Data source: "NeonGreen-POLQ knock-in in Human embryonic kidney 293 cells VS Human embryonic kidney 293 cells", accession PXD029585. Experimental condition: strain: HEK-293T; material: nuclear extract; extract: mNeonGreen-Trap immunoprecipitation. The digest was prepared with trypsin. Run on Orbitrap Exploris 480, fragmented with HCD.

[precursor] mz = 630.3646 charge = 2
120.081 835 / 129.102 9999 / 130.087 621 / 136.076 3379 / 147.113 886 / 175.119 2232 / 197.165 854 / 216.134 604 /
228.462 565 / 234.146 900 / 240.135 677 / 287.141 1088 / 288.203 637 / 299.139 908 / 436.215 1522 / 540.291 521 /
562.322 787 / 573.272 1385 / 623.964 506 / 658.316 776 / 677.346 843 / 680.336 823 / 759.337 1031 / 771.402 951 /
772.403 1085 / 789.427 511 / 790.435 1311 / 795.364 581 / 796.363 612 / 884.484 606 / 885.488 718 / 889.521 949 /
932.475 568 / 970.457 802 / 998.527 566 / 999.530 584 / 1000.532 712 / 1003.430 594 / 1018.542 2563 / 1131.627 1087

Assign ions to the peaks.
129.102 y1-H2O, 1018.542 y9, 790.435 y7, 1131.627 y10, 234.146 y2, 147.113 y1, 677.346 y6, 562.322 y5, 1000.532 y9-H2O, 130.087 y1-NH3, 216.134 y2-H2O

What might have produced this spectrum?
KIEVLDSLQSK
Confidence in the match: 99%

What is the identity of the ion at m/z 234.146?
The signal at m/z 234.146 is annotated y2: the last 2 residues (SK), charge 1+.